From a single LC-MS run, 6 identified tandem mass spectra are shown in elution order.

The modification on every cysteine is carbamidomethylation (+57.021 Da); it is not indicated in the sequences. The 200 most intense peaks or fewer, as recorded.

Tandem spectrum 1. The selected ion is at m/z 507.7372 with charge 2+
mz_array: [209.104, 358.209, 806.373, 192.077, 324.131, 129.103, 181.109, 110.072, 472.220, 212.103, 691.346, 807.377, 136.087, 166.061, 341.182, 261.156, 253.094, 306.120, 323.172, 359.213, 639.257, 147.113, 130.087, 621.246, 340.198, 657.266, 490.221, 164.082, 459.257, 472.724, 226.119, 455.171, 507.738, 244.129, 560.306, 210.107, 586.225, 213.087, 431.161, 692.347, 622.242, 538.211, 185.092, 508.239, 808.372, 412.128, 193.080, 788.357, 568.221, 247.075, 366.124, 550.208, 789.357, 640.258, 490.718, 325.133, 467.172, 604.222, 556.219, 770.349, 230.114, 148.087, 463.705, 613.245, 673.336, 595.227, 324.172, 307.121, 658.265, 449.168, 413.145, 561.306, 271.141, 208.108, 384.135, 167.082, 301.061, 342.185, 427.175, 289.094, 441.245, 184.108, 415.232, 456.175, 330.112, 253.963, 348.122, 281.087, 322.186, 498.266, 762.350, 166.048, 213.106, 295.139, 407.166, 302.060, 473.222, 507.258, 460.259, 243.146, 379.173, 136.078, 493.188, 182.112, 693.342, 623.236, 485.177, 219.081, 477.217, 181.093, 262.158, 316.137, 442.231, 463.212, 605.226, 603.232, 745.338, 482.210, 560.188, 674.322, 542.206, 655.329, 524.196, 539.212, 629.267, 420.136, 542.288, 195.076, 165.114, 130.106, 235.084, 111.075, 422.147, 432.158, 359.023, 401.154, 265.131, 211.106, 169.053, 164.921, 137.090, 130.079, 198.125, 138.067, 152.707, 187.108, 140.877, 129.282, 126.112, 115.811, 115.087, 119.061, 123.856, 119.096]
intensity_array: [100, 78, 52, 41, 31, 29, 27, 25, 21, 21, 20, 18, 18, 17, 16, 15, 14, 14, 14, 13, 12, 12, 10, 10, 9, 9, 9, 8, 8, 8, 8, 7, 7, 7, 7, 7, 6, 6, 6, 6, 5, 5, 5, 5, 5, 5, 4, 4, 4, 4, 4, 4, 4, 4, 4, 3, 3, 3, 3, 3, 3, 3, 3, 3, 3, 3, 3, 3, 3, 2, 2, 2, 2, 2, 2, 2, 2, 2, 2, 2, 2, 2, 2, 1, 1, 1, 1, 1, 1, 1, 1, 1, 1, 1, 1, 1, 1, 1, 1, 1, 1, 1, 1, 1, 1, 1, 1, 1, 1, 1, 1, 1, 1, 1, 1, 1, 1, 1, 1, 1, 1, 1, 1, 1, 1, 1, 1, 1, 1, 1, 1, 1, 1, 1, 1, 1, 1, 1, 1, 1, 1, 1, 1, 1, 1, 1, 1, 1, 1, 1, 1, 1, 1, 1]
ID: AHN[+0.9840]MTTPNK
Match confidence: 99%
Mods: deamidation on N3; Error: -0.2 ppm; Observed mass: 1013.460 Da
Peak assignments: immonium H 110.072, immonium H isotope 111.075, y1-H2O 129.103, y1-NH3 130.087, y1 147.113, a2 181.109, a2 isotope 182.112, int(PN-CO) 184.108, b2 209.104, b2 isotope 210.107, int(PN) 212.103, int(PN) isotope 213.106, int(N[+0.9840]M-CO) 219.081, y2-H2O 243.146, y2-NH3 244.129, int(N[+0.9840]M) 247.075, int(HN[+0.9840]) 253.094, y2 261.156, y2 isotope 262.158, b3-H2O 306.120, b3-H2O isotope 307.121, b3 324.131, b3 isotope 325.133, int(N[+0.9840]MT-H2O) 330.112, y3-H2O 340.198, y3-NH3 341.182, y3-NH3 isotope 342.185, int(N[+0.9840]MT) 348.122, y3 358.209, y3 isotope 359.213, int(HN[+0.9840]M) 384.135, a4 427.175, y4-H2O 441.245, y4-NH3 442.231, int(N[+0.9840]MTT) 449.168, b4 455.171, b4 isotope 456.175, y4 459.257, y4 isotope 460.259, y8-H2O 2+ 463.212, y8-NH3 2+ 463.705, y8 2+ 472.220, y8 2+ isotope 472.724, y8 2+ 2nd isotope 473.222, p 2+ 507.738, p 2+ isotope 508.239, b5-H2O 538.211, b5-H2O isotope 539.212, b5 556.219, y5 560.306, y5 isotope 561.306, b6-H2O 639.257, b6-H2O isotope 640.258, b6 657.266, b6 isotope 658.265, y6-H2O 673.336, y6-NH3 674.322, y6 691.346, y6 isotope 692.347, y7-H2O 788.357, y7-H2O isotope 789.357, y7 806.373, y7 isotope 807.377

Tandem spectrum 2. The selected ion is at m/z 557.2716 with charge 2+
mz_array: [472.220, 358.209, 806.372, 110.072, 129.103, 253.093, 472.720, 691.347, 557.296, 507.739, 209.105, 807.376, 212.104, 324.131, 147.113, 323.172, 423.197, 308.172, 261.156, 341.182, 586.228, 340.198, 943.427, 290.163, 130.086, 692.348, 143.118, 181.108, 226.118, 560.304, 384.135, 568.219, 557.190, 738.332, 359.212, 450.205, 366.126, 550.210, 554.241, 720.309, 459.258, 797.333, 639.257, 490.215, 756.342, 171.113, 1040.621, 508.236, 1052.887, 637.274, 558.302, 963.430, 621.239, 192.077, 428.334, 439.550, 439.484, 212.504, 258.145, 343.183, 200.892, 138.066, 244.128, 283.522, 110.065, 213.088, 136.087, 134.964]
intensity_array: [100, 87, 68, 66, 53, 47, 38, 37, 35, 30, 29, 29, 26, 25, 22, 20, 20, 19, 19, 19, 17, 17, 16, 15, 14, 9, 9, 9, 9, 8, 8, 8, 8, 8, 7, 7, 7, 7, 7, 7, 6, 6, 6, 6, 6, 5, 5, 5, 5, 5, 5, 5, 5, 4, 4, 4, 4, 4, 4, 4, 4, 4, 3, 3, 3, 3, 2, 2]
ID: VAHN[+0.9840]MTTPNK
Match confidence: 99%
Mods: deamidation on N4; Error: +0.2 ppm; Organism: Homo sapiens; Observed mass: 1112.529 Da
Peak assignments: immonium H 110.072, y1-H2O 129.103, y1-NH3 130.086, a2 143.118, y1 147.113, b2 171.113, int(AH-CO) 181.108, int(AH) 209.105, int(PN) 212.104, y2-NH3 244.128, int(HN[+0.9840]) 253.093, y2 261.156, b3-H2O 290.163, b3 308.172, int(AHN[+0.9840]) 324.131, y3-H2O 340.198, y3-NH3 341.182, y3 358.209, y3 isotope 359.212, int(HN[+0.9840]M) 384.135, b4 423.197, y4 459.258, y8 2+ 472.220, y8 2+ isotope 472.720, y9 2+ 507.739, y9 2+ isotope 508.236, b5 554.241, y5 560.304, b6-H2O 637.274, y6 691.347, y6 isotope 692.348, b7-H2O 738.332, b7 756.342, y7 806.372, y7 isotope 807.376, y8 943.427

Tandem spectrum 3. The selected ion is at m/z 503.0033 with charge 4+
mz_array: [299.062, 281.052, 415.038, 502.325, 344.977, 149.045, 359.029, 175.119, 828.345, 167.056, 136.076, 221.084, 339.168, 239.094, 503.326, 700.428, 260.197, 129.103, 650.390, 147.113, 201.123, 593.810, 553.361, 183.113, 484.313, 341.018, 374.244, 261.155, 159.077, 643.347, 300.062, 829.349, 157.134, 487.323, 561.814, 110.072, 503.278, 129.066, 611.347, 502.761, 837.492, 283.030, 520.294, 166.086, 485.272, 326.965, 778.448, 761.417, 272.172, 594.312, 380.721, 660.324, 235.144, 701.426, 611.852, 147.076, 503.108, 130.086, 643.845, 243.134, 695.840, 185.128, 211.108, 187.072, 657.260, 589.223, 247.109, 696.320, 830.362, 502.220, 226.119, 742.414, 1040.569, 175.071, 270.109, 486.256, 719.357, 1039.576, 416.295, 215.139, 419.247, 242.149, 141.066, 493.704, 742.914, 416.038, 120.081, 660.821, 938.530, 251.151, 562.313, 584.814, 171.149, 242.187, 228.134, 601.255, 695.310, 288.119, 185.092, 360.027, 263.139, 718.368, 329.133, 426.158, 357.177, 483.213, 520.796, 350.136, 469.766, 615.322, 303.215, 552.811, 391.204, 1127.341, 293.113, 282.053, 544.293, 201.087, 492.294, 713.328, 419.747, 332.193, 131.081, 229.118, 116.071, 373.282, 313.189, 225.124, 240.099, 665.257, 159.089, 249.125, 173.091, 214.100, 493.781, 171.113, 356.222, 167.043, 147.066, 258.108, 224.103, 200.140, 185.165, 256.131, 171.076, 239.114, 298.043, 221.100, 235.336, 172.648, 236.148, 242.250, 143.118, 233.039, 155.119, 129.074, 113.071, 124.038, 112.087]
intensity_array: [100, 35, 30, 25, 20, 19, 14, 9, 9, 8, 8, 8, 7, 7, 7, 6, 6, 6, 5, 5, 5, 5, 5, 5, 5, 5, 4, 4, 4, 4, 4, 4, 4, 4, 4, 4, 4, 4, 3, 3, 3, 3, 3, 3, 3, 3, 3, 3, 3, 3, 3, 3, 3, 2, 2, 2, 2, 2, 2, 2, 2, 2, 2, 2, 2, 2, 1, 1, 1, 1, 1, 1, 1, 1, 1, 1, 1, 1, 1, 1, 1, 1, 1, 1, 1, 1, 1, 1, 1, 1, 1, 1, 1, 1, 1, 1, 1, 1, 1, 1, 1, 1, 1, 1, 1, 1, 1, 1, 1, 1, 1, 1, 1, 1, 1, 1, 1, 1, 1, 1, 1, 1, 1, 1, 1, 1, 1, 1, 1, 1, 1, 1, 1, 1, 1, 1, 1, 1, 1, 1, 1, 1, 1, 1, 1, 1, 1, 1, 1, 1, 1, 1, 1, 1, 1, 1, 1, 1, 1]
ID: SSTGEYVVM[+15.9949]TTHFHLKR
Match confidence: 90%
Mods: oxidation on M9; Error: +0.2 ppm; Observed mass: 2007.984 Da
Peak assignments: immonium H 110.072, immonium R-NH3 112.087, immonium F 120.081, immonium Y 136.076, a2 147.076, b2 175.071, y1 175.119, y3-NH3 2+ 200.140, b3-H2O 258.108, y2 303.215, y3 416.295, y6 2+ 419.247, y6 2+ isotope 419.747, y7 2+ 469.766, y8 2+ 520.294, y8 2+ isotope 520.796, y4 553.361, y9-CH4SO 2+ 561.814, y9-CH4SO 2+ isotope 562.313, y9-H2O 2+ 584.814, y9 2+ 593.810, y9 2+ isotope 594.312, y10-CH4SO 2+ 611.347, y10-CH4SO 2+ isotope 611.852, y10 2+ 643.347, y10 2+ isotope 643.845, y5 700.428, y5 isotope 701.426, y6 837.492, y7 938.530, y8 1039.576

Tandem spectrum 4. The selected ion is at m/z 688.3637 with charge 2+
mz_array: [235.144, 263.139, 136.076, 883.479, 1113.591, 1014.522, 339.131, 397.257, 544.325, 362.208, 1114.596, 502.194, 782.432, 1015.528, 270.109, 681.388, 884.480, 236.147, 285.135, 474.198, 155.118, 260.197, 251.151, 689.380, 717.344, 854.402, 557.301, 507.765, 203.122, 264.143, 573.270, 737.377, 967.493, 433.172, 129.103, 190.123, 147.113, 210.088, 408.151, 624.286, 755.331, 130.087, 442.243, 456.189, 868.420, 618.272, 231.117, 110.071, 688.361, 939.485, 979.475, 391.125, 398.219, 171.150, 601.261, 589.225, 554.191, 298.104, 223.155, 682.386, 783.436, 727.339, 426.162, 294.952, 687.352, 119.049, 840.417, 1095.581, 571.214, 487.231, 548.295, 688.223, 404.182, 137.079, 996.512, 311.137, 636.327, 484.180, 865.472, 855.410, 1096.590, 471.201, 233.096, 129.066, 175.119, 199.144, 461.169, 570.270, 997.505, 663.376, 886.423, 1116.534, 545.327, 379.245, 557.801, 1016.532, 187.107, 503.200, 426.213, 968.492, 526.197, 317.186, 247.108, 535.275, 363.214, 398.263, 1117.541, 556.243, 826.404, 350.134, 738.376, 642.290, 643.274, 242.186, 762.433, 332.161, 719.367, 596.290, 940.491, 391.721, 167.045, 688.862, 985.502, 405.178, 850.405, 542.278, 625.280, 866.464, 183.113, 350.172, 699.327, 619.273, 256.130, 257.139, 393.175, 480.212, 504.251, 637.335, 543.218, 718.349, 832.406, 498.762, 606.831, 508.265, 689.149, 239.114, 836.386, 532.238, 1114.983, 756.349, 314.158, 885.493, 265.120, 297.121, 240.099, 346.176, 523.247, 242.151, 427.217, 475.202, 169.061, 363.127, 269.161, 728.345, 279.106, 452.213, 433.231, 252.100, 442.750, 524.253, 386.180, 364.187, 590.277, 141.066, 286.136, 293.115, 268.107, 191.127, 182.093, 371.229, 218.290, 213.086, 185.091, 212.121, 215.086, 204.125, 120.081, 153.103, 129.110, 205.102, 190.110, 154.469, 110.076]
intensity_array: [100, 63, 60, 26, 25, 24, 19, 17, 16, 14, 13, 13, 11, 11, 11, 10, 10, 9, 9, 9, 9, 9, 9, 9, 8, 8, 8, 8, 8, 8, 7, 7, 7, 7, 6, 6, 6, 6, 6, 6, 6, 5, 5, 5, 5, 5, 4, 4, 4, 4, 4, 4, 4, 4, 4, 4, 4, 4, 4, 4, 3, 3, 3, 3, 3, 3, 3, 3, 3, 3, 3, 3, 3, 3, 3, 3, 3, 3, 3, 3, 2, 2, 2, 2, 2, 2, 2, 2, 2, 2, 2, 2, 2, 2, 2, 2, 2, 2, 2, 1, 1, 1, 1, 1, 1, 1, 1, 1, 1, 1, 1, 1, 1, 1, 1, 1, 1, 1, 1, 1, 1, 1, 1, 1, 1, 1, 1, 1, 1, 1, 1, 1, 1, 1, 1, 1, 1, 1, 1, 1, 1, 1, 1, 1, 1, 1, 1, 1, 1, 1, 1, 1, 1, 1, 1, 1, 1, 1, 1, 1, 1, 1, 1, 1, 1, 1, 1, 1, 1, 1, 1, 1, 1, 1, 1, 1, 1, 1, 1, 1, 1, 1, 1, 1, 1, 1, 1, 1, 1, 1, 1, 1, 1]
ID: YVVMTTHFHLK
Match confidence: 99%
Mods: none; Error: +0.7 ppm; Observed mass: 1374.713 Da
Peak assignments: immonium H 110.071, immonium F 120.081, y1-H2O 129.103, y1-NH3 130.087, immonium Y 136.076, immonium Y isotope 137.079, y1 147.113, int(VV-CO) 171.150, int(VV) 199.144, int(VM-CO) 203.122, int(VM-CO) isotope 204.125, int(MT-CO) 205.102, int(MT-H2O) 215.086, int(HL-CO) 223.155, int(VM) 231.117, int(MT) 233.096, a2 235.144, a2 isotope 236.147, int(TH) 239.114, y2-H2O 242.186, int(HL) 251.151, int(HF-CO) 257.139, y2 260.197, b2 263.139, b2 isotope 264.143, int(HF) 285.135, int(HF) isotope 286.136, b3 362.208, b3 isotope 363.214, y3-H2O 379.245, int(THF) 386.180, y6 2+ 391.721, y3 397.257, int(FHL) 398.219, y3 isotope 398.263, y7 2+ 442.243, int(MTTH) 471.201, int(TTHF) 487.231, y8-H2O 2+ 498.762, y8 2+ 507.765, y8 2+ isotope 508.265, int(THFH) 523.247, int(HFHL) 535.275, y4 544.325, y4 isotope 545.327, y9-H2O 2+ 548.295, y9 2+ 557.301, y9 2+ isotope 557.801, y10 2+ 606.831, y5 681.388, y5 isotope 682.386, p 2+ 688.361, p 2+ isotope 688.862, y6 782.432, y6 isotope 783.436, b7 832.406, y7-H2O 865.472, y7 883.479, y7 isotope 884.480, b8 979.475, y8-H2O 996.512, y8 1014.522, y8 isotope 1015.528, y8 2nd isotope 1016.532, y9-H2O 1095.581, y9-H2O isotope 1096.590, y9 1113.591, y9 isotope 1114.596, b9 1116.534, b9 isotope 1117.541

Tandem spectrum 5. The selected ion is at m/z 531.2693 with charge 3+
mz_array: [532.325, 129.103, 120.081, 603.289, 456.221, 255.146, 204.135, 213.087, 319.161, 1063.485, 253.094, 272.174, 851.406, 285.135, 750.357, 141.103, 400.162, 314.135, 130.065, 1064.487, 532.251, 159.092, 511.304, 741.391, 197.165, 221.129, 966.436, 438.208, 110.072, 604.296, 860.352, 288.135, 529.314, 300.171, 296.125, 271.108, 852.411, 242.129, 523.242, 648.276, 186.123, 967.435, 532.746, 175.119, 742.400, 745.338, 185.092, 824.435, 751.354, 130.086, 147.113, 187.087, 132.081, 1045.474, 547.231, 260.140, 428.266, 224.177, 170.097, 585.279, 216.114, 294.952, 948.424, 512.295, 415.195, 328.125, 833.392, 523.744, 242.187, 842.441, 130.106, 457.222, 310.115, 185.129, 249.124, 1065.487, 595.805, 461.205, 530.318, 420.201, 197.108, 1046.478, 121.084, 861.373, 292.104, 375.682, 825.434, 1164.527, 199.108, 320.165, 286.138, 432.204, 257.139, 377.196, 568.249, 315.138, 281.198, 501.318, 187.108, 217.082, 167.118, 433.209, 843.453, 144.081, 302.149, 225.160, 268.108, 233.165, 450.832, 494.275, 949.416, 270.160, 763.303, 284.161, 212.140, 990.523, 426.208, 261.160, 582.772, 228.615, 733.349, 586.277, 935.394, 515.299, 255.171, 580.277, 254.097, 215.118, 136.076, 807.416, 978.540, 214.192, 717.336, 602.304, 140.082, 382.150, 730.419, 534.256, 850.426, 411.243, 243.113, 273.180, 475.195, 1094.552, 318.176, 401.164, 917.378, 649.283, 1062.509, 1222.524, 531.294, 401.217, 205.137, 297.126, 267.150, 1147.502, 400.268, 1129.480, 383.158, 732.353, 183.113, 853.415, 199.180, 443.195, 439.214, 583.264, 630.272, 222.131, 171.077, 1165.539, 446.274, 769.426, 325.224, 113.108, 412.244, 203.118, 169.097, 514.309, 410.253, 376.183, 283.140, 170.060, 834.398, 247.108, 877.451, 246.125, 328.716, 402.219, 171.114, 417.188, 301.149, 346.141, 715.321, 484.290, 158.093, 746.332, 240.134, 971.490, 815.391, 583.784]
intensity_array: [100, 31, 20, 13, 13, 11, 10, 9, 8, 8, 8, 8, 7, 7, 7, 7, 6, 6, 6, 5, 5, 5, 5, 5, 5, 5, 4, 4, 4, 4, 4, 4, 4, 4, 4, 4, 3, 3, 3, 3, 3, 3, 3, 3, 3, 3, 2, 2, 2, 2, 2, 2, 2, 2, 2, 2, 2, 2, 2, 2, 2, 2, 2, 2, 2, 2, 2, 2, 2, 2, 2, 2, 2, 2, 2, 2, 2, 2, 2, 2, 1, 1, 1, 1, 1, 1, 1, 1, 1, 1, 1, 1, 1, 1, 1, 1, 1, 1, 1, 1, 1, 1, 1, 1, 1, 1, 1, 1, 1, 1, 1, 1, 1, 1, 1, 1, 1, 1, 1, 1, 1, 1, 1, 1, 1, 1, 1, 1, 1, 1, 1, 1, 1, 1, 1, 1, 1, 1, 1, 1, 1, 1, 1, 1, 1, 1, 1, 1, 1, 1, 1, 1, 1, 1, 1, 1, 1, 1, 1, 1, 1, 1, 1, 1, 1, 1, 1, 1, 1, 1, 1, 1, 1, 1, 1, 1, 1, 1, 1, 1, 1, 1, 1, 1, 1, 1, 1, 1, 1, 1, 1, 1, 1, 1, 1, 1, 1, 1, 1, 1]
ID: KIWTPDTFFHN[+0.9840]GK
Match confidence: 99%
Mods: deamidation on N11; Error: +1.9 ppm; Observed mass: 1590.786 Da
Peak assignments: immonium H 110.072, immonium F 120.081, immonium F isotope 121.084, y1-H2O 129.103, y1-NH3 130.086, y1-H2O isotope 130.106, y1 147.113, immonium W 159.092, int(TP-CO) 171.114, int(PD-CO) 185.092, y2-H2O 186.123, y2-NH3 187.108, int(TP) 199.108, y2 204.135, y2 isotope 205.137, int(PD) 213.087, a2 214.192, int(DT) 217.082, int(TF-CO) 221.129, int(TF-CO) isotope 222.131, b2-H2O 224.177, b2-NH3 225.160, y4 2+ 228.615, b2 242.187, int(TF) 249.124, int(HN[+0.9840]) 253.094, int(HN[+0.9840]) isotope 254.097, int(FH-CO) 257.139, int(WT-CO) 260.140, int(IW-CO) 272.174, int(IW-CO) isotope 273.180, int(FH) 285.135, int(FH) isotope 286.138, int(WT) 288.135, int(TPD-H2O) 296.125, int(TPD-H2O) isotope 297.126, int(IW) 300.171, y3-H2O 301.149, y5 2+ 302.149, int(HN[+0.9840]G) 310.115, int(TPD) 314.135, int(TPD) isotope 315.138, y3 319.161, y3 isotope 320.165, y6 2+ 375.682, y6 2+ isotope 376.183, int(FHN[+0.9840]) 400.162, a3 400.268, int(FHN[+0.9840]) isotope 401.164, int(IWT) 401.217, b3-H2O 410.253, b3-NH3 411.243, y7 2+ 426.208, b3 428.266, int(FFH) 432.204, int(FFH) isotope 433.209, y4-H2O 438.208, y4-H2O isotope 439.214, y4 456.221, y4 isotope 457.222, int(PDTF) 461.205, a4 501.318, b4-H2O 511.304, y9-H2O 2+ 523.242, y9-H2O 2+ isotope 523.744, b4 529.314, b4 isotope 530.318, int(FFHN[+0.9840]) 547.231, y10 2+ 582.772, y5 603.289, y5 isotope 604.296, y12 2+ 732.353, b6 741.391, b6 isotope 742.400, y6 750.357, y6 isotope 751.354, b7-H2O 824.435, b7-H2O isotope 825.434, y7-H2O 833.392, y7-H2O isotope 834.398, b7 842.441, y7 851.406, y7 isotope 852.411, y7 2nd isotope 853.415, y8-H2O 948.424, y8 966.436, y8 isotope 967.435, y9-H2O 1045.474, y9-H2O isotope 1046.478, y9 1063.485, y9 isotope 1064.487, y9 2nd isotope 1065.487, y10-NH3 1147.502, y10 1164.527, y10 isotope 1165.539

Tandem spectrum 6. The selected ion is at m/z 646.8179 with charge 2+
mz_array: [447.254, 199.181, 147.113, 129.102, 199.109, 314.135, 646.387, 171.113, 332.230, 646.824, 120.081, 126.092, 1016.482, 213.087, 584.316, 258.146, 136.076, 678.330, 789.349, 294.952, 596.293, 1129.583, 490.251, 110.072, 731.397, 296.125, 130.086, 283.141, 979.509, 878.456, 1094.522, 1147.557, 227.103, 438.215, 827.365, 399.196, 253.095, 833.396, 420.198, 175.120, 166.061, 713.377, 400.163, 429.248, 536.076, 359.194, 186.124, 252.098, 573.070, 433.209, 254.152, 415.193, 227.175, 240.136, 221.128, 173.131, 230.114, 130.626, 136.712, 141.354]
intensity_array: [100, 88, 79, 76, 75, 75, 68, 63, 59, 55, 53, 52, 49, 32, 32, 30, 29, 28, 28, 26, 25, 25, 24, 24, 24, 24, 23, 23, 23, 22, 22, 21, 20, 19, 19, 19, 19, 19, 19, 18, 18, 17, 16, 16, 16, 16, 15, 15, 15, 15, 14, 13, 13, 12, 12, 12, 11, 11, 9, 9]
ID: TPDTFFHN[+0.9840]GKK
Match confidence: 99%
Mods: deamidation on N8; Error: +1.2 ppm; Observed mass: 1291.621 Da
Peak assignments: immonium H 110.072, immonium F 120.081, y1-H2O 129.102, y1-NH3 130.086, y1 147.113, a2 171.113, int(GK) 186.124, b2 199.109, int(PD) 213.087, int(HN[+0.9840]) 253.095, b3-H2O 296.125, b3 314.135, y3 332.230, int(FHN[+0.9840]) 400.163, y4-H2O 429.248, y4 447.254, y8 2+ 490.251, y5 584.316, y10 2+ 596.293, p 2+ 646.824, y6 731.397, y7 878.456, y8 979.509, y9 1094.522

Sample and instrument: The material is from Homo sapiens. Precursors were fragmented using HCD.